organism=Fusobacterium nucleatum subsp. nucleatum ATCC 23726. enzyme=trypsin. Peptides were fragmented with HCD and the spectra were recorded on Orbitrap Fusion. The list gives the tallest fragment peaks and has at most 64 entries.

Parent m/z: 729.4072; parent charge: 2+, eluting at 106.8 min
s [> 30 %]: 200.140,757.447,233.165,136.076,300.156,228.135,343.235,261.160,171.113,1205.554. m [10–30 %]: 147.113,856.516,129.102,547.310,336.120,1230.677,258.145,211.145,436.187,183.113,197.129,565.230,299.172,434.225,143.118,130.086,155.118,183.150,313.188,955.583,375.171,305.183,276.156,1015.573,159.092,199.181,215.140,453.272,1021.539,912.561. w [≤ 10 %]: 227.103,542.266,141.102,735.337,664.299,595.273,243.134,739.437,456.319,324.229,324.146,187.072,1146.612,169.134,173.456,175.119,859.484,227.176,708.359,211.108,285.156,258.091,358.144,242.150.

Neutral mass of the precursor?
From (m/z − 1.00728) × 2 we get 1456.800 Da.

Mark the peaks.
y_1-H2O at 129.102, y_1-NH3 at 130.086, y_1 at 147.113, a_2 at 200.140, b_2-NH3 at 211.108, b_2 at 228.135, int IGS at 258.145, b_3 at 285.156, int LEG at 300.156, y_3 at 305.183, int PIL at 324.229, int GSMV at 375.171, y_4 at 434.225, int PILE at 453.272, y_5 at 547.310, y_7-H2O at 739.437, y_7 at 757.447, y_8 at 856.516, y_9 at 955.583, y_12 at 1230.677

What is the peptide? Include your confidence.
{"NIGSMVVPILEGTK": 0.99}
Probably mixed in: FLVAVQWHPEMLAVEC(cam)EK, 3+, precursor 729.37. Ions: b_2 at 261.160, y_2 at 276.156, y_3 at 436.187, y_4 at 565.230, y_5 at 664.299, y_6 at 735.337, y_10 at 1205.554